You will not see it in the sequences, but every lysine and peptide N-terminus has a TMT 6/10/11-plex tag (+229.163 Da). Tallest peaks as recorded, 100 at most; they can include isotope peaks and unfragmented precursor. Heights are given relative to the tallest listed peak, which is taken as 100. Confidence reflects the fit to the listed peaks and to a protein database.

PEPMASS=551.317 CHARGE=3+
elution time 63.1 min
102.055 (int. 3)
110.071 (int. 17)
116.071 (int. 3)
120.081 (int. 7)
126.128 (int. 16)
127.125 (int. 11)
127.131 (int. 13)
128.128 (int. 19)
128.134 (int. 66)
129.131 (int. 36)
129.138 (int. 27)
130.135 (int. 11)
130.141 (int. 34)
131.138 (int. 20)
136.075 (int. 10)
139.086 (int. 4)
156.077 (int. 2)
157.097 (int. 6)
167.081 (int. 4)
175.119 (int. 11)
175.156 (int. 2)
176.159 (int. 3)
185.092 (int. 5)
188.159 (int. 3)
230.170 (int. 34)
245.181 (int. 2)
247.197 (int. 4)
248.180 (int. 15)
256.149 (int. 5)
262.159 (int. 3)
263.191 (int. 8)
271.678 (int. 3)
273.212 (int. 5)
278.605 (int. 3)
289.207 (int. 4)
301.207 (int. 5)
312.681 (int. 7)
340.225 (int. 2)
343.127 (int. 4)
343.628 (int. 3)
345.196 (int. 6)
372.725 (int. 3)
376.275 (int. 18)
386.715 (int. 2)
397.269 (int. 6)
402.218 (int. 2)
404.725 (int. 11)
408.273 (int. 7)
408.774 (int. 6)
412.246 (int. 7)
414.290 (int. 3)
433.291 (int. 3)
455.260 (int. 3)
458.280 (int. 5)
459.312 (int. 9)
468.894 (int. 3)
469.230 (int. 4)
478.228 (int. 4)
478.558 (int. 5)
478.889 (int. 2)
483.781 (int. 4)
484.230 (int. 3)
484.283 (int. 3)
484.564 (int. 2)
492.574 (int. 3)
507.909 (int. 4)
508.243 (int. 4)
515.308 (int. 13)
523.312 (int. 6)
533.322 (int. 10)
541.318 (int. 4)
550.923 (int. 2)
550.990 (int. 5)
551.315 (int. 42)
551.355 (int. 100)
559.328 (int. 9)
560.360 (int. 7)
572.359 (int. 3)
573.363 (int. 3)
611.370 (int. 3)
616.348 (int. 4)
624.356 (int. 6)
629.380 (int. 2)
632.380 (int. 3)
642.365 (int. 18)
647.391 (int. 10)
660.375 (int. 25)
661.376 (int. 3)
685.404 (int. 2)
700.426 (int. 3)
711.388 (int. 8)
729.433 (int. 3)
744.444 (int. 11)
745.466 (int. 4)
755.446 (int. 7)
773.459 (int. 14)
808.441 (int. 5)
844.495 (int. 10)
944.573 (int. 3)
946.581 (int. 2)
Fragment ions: reporter ion = 126.128 | reporter ion = 127.125 | reporter ion = 127.131 | reporter ion = 128.128 | reporter ion = 128.134 | reporter ion = 129.131 | reporter ion = 129.138 | reporter ion = 130.135 | reporter ion = 130.141 | reporter ion = 131.138 | tag ion = 230.170 | y2 2+ = 262.159 | y3 2+ = 312.681 | b1 = 345.196 | y5-CH4SO 2+ = 372.725 | y1 = 376.275 | y5 2+ = 404.725 | b2 = 458.280 | y2-CH4SO = 459.312 | y2 = 523.312 | b3-H2O = 541.318 | precursor 3+ = 551.315 | b3 = 559.328 | y3-CH4SO = 560.360 | y3 = 624.356 | a4 = 632.380 | b4-H2O = 642.365 | y4-CH4SO = 647.391 | b4 = 660.375 | b4 M+1 = 661.376 | y4 = 711.388 | y5-CH4SO = 744.444 | a5 = 745.466 | b5-H2O = 755.446 | b5 = 773.459 | y5 = 808.441 | b6 = 844.495
Peptide call: DITTLAPSTM[+15.9949]K
Reliability: high
Also possible: none
Modifications: oxidation on M10
Elemental formula: C66[13C]8H128N14[15N]2O23S
Monoisotopic mass: 1650.9268 Da
Intensity explained: 59%
Bonds covered: 10 of 10
Protein match: Actin-1 (ACT1, Q8I4X0)
Position in protein: 317-327
Species: Plasmodium falciparum

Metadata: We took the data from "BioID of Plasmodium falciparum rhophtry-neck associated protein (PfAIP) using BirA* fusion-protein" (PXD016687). Species sampled: Plasmodium falciparum. The study characterises the rhoptry protein ARO and its interacting protein AIP in Plasmodium falciparum and their role in red blood cell invasion. Proximity biotinylation (DiQ-BioID) was used: parasites expressing PfAIP-2xFKBP-GFP and a mCherry-FRB-BirA* ligase were split into rapalog-treated and untreated cultures, biotinylated proteins were enriched and compared by TMT labelling. Sample details: material: schizont-infected erythrocytes; genotype: PfAIP-2xFKBP-GFP with mCherry-FRB-BirA* ligase; extract: streptavidin enrichment of biotinylated proteins; method: TMT labelling, nanoLC-MS/MS Q Exactive Plus, positive DDA; mixed samples: rapalog-treated and untreated. Protease: trypsin.